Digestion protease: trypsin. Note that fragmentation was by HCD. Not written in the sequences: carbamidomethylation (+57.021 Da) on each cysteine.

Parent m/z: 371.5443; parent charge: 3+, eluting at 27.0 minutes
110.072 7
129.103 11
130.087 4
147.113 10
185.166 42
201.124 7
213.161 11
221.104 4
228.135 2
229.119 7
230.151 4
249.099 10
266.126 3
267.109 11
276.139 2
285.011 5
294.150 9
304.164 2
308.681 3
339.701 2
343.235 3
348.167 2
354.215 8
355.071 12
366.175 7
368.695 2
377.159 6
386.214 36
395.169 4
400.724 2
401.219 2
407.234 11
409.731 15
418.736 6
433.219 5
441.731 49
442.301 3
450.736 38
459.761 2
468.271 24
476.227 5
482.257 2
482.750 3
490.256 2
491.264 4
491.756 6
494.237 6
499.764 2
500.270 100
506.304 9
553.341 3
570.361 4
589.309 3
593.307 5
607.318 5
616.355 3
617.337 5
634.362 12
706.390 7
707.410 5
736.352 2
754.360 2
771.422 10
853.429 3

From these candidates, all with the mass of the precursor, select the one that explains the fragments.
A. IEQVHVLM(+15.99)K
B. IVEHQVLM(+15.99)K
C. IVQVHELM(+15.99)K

(B)
Totals of matched b and y ions: 8 for A, 13 for B and 7 for C.

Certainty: secure, 99%
Fragment matches: {"imm H": 110.072, "y1-18": 129.103, "y1-17": 130.087, "y1": 147.113, "a2": 185.166, "VE-28 internal": 201.124, "b2": 213.161, "QV internal": 228.135, "VE internal": 229.119, "y2-64": 230.151, "EH-18 internal": 249.099, "HQ internal": 266.126, "EH internal": 267.109, "y2-18": 276.139, "y2": 294.150, "b5(2+)": 304.164, "y3-64": 343.235, "y6-64(2+)": 354.215, "EHQ-18 internal": 377.159, "y6(2+)": 386.214, "EHQ internal": 395.169, "y3": 407.234, "y7-64(2+)": 418.736, "y7-18(2+)": 441.731, "y4-64": 442.301, "y7(2+)": 450.736, "y8-64(2+)": 468.271, "y8-18(2+)": 491.264, "y8-17(2+)": 491.756, "VEHQ internal": 494.237, "y8(2+)": 500.270, "y4": 506.304, "y5-64": 570.361, "b5-18": 589.309, "b5": 607.318, "y5-17": 617.337, "y5": 634.362, "b6": 706.390, "y6": 771.422}